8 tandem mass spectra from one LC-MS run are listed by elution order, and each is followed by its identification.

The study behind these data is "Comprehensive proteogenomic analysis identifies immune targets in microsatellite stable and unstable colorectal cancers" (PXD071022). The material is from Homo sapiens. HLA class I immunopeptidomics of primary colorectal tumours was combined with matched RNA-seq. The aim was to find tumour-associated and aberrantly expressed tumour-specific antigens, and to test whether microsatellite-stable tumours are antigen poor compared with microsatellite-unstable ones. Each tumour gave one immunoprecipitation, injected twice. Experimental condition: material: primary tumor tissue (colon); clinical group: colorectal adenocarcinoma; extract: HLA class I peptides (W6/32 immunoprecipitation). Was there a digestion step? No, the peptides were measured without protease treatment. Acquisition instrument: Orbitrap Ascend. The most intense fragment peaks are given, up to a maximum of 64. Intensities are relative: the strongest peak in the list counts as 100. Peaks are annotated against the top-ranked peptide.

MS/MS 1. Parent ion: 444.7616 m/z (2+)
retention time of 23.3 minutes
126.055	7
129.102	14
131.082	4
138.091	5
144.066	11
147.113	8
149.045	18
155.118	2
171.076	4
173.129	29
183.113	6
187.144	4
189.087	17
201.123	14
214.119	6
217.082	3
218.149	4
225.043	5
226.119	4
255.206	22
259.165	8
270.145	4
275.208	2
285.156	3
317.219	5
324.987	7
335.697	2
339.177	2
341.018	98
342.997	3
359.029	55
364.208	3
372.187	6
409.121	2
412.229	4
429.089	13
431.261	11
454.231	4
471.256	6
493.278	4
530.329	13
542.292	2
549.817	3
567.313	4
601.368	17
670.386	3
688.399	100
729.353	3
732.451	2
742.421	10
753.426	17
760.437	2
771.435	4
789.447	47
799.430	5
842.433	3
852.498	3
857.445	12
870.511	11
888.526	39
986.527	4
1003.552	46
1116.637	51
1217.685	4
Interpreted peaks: 129.102 y1-H2O+ | 147.113 y1+ | 173.129 a2+ | 183.113 b2-H2O+ | 201.123 b2+ | 218.149 y2+ | 270.145 b3-H2O+ | 285.156 int(AVN) | 317.219 y3+ | 335.697 y7-H2O++ | 372.187 int(SAVN) | 431.261 y4+ | 530.329 y5+ | 601.368 y6+ | 670.386 y7-H2O+ | 688.399 y7+ | 771.435 y8-H2O+ | 789.447 y8+
Candidate: VTSAVNVAK (prob. 99%)
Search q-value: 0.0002 | Protein's organism: Homo sapiens

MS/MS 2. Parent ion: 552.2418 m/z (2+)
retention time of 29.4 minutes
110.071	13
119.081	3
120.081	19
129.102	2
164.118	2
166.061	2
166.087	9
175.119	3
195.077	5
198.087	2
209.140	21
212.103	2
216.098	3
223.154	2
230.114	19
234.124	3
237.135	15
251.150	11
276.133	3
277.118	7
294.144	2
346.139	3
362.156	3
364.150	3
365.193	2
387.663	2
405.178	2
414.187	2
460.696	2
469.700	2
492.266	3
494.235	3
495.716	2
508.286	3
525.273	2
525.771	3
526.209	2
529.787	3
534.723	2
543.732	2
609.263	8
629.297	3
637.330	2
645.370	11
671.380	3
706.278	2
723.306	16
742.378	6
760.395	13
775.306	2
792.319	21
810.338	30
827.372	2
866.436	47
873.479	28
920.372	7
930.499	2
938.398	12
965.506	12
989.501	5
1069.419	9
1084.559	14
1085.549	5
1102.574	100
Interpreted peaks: 110.071 imm H | 120.081 imm F | 166.087 y1+ | 223.154 a2+ | 251.150 b2+ | 276.133 y2-H2O+ | 277.118 y2-NH3+ | 294.144 y2+ | 362.156 b6++ | 364.150 y3-NH3+ | 365.193 b3+ | 460.696 b8-H2O++ | 469.700 b8++ | 494.235 b4+ | 543.732 prec-NH3++ | 609.263 b5+ | 706.278 b6-NH3+ | 723.306 b6+ | 810.338 b7+ | 938.398 b8+
Candidate: IHNEDNSQF (prob. 99%)
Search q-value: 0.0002 | Protein's organism: Homo sapiens
Likely co-fragmented peptide: HVTQEFVSR/2 at m/z 551.79, with 175.119 y1+ | 237.135 b2+ | 508.286 y4+ | 637.330 y5+ | 866.436 y7+ | 965.506 y8+

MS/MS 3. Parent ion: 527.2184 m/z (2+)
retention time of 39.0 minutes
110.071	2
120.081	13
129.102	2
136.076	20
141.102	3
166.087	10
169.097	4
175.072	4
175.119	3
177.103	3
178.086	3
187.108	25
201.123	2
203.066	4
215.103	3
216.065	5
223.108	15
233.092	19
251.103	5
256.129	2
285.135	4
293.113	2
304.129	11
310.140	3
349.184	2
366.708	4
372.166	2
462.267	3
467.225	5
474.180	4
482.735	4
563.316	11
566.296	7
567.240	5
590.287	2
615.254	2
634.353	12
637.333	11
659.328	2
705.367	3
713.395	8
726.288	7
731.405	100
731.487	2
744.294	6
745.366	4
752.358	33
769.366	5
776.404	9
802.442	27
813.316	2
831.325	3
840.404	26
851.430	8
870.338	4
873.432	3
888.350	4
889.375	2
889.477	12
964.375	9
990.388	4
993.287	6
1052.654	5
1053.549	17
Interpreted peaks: 110.071 imm H | 120.081 imm F | 166.087 y1+ | 223.108 y2+ | 285.135 b2+ | 310.140 y3+ | 372.166 b3+ | 615.254 b5+ | 726.288 b6-H2O+ | 744.294 b6+ | 813.316 b7-H2O+ | 831.325 b7+ | 870.338 b8-H2O+ | 888.350 b8+
Candidate: FHSNEESGF (prob. 90%)
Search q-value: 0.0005 | Protein's organism: Homo sapiens

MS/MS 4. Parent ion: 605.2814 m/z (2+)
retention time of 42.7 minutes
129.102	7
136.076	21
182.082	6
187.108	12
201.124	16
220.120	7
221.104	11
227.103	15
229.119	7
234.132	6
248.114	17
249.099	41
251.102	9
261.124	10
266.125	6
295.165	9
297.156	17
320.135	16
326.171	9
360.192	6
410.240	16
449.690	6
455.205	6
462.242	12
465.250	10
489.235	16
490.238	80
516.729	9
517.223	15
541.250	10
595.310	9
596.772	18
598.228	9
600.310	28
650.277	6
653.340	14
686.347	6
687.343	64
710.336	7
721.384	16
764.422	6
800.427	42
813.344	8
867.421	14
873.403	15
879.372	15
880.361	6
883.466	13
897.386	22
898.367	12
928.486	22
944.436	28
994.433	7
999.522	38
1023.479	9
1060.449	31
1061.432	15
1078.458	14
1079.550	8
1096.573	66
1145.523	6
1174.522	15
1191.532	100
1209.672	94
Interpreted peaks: 136.076 imm Y | 248.114 b2-H2O+ | 249.099 b2-NH3+ | 266.125 b2+ | 295.165 y2+ | 320.135 b3-NH3+ | 449.690 b8-NH3++ | 541.250 y9++ | 595.310 y5+ | 596.772 prec-NH3++ | 598.228 b5-NH3+ | 710.336 y6+ | 873.403 y7+ | 897.386 b8-H2O+ | 898.367 b8-NH3+ | 944.436 y8+ | 1060.449 b9-H2O+ | 1061.432 b9-NH3+ | 1078.458 b9+
Candidate: QHAYDGKDYI (prob. 99%)
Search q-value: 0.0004

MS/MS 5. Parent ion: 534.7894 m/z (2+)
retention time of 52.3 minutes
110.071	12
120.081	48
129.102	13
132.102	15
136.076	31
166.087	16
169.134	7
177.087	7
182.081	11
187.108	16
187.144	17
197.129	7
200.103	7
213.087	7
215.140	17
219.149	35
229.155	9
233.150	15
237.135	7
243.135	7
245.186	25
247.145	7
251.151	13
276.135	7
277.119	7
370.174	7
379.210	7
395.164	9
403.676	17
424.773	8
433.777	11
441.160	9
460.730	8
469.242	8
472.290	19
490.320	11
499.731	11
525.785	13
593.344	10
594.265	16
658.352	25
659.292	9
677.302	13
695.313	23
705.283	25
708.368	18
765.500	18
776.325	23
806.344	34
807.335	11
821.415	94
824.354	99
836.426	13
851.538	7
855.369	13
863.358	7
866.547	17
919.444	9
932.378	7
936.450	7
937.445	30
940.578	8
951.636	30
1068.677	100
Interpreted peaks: 110.071 imm H | 132.102 y1+ | 215.140 y2-H2O+ | 233.150 y2+ | 251.151 b2+ | 379.210 b3+ | 460.730 b8-NH3++ | 469.242 b8++ | 525.785 prec-H2O++ | 593.344 b5+ | 708.368 b6+ | 836.426 b7+
Candidate: LHQTLDQTL (prob. 90%)
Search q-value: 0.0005 | Protein's organism: Homo sapiens
Likely co-fragmented peptide: EHQQATELL/2 at m/z 534.77, with 245.186 y2+ | 594.265 b5+ | 695.313 b6+ | 824.354 b7+ | 937.445 b8+

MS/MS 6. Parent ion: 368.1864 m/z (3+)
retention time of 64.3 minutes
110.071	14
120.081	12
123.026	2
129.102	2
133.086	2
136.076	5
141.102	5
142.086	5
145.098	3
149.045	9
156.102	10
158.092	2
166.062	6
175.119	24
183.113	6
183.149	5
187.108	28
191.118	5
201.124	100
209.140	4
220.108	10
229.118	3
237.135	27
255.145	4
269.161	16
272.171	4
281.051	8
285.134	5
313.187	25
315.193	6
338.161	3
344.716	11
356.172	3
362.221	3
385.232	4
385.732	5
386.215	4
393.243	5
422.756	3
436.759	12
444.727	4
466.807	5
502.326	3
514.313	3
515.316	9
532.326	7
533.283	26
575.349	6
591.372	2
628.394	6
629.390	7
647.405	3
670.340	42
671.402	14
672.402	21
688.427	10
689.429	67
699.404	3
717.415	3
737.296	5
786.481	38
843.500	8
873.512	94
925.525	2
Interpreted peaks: 110.071 imm H | 120.081 imm F | 158.092 y1-NH3+ | 175.119 y1+ | 187.108 a2+ | 255.145 y2-NH3+ | 272.171 y2+ | 356.172 int(AFH) | 386.215 y3+ | 444.727 y7++ | 533.283 y4+ | 670.340 y5+
Candidate: DVAFHFNPR (prob. 99%)
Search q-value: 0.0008

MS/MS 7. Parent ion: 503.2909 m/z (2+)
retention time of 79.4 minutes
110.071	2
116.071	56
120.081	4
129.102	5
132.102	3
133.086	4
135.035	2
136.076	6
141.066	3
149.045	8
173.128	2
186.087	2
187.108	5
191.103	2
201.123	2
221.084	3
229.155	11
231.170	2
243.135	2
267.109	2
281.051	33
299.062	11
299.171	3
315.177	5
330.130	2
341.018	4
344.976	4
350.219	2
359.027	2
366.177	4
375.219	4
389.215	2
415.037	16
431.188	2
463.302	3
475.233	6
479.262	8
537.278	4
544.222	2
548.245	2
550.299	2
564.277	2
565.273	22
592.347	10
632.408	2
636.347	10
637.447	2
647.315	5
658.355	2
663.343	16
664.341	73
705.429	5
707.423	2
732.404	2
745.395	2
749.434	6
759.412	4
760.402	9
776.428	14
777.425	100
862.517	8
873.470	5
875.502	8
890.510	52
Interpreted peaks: 110.071 imm H | 116.071 y1+ | 186.087 b2+ | 229.155 y2+ | 243.135 int(IE) | 267.109 int(EH) | 299.171 b3+ | 350.219 int(HVI) | 366.177 int(EHV) | 389.215 b7++ | 463.302 int(HVII) | 479.262 int(IEHV) | 537.278 a5+ | 548.245 b5-NH3+ | 565.273 b5+ | 636.347 a6+ | 647.315 b6-NH3+ | 664.341 b6+ | 749.434 a7+ | 759.412 b7-H2O+ | 760.402 b7-NH3+ | 777.425 b7+ | 862.517 a8+ | 890.510 b8+
Candidate: NAIEHVIIP (prob. 98%)
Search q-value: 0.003 | Protein's organism: Homo sapiens

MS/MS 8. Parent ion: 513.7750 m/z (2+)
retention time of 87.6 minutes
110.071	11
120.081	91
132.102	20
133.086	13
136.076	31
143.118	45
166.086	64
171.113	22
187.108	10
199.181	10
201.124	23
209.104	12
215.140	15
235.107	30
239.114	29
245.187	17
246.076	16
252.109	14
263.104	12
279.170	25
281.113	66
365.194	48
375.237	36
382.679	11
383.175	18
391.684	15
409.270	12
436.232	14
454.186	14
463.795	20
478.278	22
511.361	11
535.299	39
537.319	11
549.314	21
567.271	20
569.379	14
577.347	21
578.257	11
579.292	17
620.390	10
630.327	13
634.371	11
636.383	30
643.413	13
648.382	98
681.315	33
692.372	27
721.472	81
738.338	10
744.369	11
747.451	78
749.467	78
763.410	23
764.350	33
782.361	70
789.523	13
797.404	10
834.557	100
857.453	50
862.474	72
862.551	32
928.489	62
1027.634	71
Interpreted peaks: 110.071 imm H | 132.102 y1+ | 209.104 b2+ | 245.187 y2+ | 382.679 b7-H2O++ | 383.175 b7-NH3++ | 391.684 b7++ | 454.186 b4+ | 567.271 b5+ | 681.315 b6+ | 764.350 b7-H2O+ | 782.361 b7+
Candidate: AHNMLNTLI (prob. 90%)
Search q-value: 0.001 | Protein's organism: Homo sapiens
Likely co-fragmented peptide: VAINHIVDF/2 at m/z 514.28, with 166.086 y1+ | 171.113 b2+ | 281.113 y2+ | 535.299 b5+ | 630.327 y5+ | 648.382 b6+ | 744.369 y6+ | 747.451 b7+ | 857.453 y7+ | 862.474 b8+ | 928.489 y8+